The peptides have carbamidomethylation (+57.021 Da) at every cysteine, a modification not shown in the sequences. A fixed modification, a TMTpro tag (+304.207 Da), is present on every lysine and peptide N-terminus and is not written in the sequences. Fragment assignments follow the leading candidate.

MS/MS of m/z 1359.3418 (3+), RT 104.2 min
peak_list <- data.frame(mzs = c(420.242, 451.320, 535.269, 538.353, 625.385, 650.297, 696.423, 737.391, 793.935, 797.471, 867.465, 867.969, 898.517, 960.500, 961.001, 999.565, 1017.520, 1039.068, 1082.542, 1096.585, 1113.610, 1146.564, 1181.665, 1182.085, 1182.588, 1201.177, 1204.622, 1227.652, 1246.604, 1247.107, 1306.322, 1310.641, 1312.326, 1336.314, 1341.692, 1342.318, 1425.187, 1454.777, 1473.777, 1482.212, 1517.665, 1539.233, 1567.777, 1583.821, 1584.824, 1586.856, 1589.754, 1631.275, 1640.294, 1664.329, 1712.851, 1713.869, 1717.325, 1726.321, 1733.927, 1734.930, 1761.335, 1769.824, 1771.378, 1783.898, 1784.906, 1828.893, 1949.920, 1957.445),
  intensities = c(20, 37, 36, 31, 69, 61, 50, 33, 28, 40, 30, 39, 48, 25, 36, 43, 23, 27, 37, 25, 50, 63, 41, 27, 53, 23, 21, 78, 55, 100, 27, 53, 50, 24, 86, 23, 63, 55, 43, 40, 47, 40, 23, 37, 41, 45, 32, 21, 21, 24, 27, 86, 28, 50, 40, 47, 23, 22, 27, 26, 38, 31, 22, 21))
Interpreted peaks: y1 (451.320); y2 (538.353); y3 (625.385); y4 (696.423); y5 (797.471); y6 (898.517); y7 (999.565); y8 (1113.610); y9 (1227.652); y10 (1341.692); y11 (1454.777); y12 (1583.821); y13 (1712.851); y14 (1783.898); b1 (420.242); b2 (535.269); b3 (650.297); b5 (1181.665); b7 (1473.777); b7^2 (737.391); b8 (1586.856); b8^2 (793.935); b9 (1733.927); b9^2 (867.465); b11^2 (960.500); b12^2 (1017.520); b14^2 (1146.564); b15^2 (1182.085); b16^2 (1246.604); y8-NH3 (1096.585); b23-NH3^2 (1631.275); b9^2 M+1 (867.969); b11^2 M+1 (961.001); b15^2 M+1 (1182.588); b16^2 M+1 (1247.107); y12 M+1 (1584.824); y13 M+1 (1713.869); b9 M+1 (1734.930); y14 M+1 (1784.906)
Proposed sequence: DDDVKYELFGENEEAEELNNNTTTASSK via the M+1 peak - toss-up; or DDDVKYELFGEN(+0.98)EEAEELNNNTTTASSK - long shot

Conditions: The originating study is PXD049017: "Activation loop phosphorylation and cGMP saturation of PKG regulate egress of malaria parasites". The sample was obtained from Plasmodium falciparum 3D7. Conditions of this sample: strain: 3D7; material: schizonts; treatment: compound 2 for 2 h then washout for 15 min; extract: phosphopeptides (SMOAC TiO2 and Fe-NTA), high pH reversed-phase fraction; tmt mix: PKG-GFP control, pkg T695A and pkg T695E lines (rapamycin treated), 3 biological x 2 technical replicates; fraction: 4. Digestion protease: trypsin. Instrument used: Orbitrap Eclipse. Fragmentation used: CID.